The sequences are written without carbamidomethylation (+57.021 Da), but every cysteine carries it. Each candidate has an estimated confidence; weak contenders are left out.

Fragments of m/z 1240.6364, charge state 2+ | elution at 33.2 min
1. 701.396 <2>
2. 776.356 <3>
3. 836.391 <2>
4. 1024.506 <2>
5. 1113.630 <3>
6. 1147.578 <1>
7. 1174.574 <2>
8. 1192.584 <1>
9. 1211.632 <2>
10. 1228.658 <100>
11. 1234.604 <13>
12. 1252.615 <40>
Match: SSLGLSPPGNNLDELLHGNFDRK
Match probability: 60%
Neutral mass: 2479.258 Da
Explained peaks:
1228.66 y10
1024.51 b11
1252.62 b13 +LD
1211.63 y10-NH3
1234.60 b13-H2O

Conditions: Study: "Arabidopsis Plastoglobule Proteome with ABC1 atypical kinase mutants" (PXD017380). Species of origin: Arabidopsis thaliana. Sample details: strain: Col-0; time: 2.5 weeks growth; medium: soil, 16 hour photoperiod. The peptides come from proteins digested with trypsin. Measured on Q Exactive.